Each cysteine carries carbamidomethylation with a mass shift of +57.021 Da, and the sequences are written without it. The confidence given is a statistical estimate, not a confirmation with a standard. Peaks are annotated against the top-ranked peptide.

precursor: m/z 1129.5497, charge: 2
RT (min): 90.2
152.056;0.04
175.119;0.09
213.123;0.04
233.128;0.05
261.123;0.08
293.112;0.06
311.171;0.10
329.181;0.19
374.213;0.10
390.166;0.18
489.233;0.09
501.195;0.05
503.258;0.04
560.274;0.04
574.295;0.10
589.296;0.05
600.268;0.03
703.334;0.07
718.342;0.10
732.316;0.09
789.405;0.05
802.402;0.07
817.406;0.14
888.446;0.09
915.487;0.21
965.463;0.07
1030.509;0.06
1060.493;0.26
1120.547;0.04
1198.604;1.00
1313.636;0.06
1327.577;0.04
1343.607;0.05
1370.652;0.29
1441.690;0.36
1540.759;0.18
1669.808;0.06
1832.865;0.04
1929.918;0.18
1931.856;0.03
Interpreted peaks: 1198.604 [y11+], 1441.690 [y14+], 1370.652 [y13+], 1060.493 [b10+], 915.487 [y8+], 329.181 [b3+], 1929.918 [y18+], 390.166 [EPY internal], 1540.759 [y15+], 817.406 [b7+], 718.342 [b6+], 574.295 [y5+], 311.171 [b3-H2O+], 374.213 [y3+], 489.233 [PYEV internal], 888.446 [b8+], 175.119 [y1+], 261.123 [PY internal], 703.334 [y6+], 802.402 [y7+], 965.463 [y18++], 1030.509 [y9+], 1313.636 [y12+], 1669.808 [y16+], 293.112 [YE internal], 233.128 [PY-CO internal], 1343.607 [b13+], 589.296 [b5+], 1120.547 [p-H2O++], 503.258 [y4+], 560.274 [PYEVA internal], 1832.865 [y17+]
Possible identities:
- KAEPYEVAGDPADIVEAEAQR	99%
Modifications: none; Monoisotopic mass: 2257.0863 Da; Precursor mass error: -0.6 ppm; Cleavages seen: 16 of 20; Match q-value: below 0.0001; Protein match: Virulence factor domain-containing protein (SPO1861, Q5LSA7); Location: 58-78; Precursor neutral mass: 2257.085 Da; Stretches of unproven order: K1-E3, P11-A12, A19-Q20

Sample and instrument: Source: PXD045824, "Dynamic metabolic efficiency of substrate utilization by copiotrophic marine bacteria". Organisms in this study: Alteromonas macleodii and Ruegeria pomeroyi DSS-3. The sample: strain: DSS-3; material: cells; medium: glucose + acetate. The digestion used trypsin. The peptides were measured on Orbitrap Fusion.